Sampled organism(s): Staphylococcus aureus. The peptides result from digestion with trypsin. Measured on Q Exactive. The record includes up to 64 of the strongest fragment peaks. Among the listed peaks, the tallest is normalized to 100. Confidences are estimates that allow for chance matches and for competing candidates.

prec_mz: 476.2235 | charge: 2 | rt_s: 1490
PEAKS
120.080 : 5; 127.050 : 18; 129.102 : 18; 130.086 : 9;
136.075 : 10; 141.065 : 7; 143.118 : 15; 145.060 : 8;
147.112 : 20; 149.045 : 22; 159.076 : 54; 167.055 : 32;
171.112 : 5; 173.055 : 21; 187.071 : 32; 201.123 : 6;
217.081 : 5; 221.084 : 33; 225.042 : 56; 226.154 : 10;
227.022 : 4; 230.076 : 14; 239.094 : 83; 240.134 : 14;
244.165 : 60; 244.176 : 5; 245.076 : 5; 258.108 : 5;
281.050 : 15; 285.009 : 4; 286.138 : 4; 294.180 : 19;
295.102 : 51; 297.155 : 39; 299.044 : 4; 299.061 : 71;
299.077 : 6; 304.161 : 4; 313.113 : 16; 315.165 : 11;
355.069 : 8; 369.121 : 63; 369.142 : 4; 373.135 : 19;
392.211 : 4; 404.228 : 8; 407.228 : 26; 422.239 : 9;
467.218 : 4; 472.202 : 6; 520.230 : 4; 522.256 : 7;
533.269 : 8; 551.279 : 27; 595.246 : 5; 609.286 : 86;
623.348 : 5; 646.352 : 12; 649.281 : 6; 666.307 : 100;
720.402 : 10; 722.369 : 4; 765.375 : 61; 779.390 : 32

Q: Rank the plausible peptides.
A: GDGLSDYPK
Assignment confidence: 99%

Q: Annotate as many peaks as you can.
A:
609.286 y5
244.165 y2
779.390 y7
407.228 y3
173.055 b2
147.112 y1
129.102 y1-H2O
230.076 b3
136.075 immonium Y
226.154 y2-H2O
130.086 y1-NH3
145.060 a2
522.256 y4
722.369 y6
467.218 precursor-H2O++
286.138 internal DGL

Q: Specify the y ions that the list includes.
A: y1, y2, y3, y4, y5, y6 and y7.

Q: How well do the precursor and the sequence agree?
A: A theoretical m/z of 476.2245 puts the error at -2.2 ppm.

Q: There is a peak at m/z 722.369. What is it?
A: The peak at m/z 722.369 is the ion y6, which here means the last 6 residues (LSDYPK), charge 1+.

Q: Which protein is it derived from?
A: Purine nucleoside phosphorylase YlmD (ylmD, Q9ZHA4), residues 30 to 38 (other genes whose proteins hold it: 12).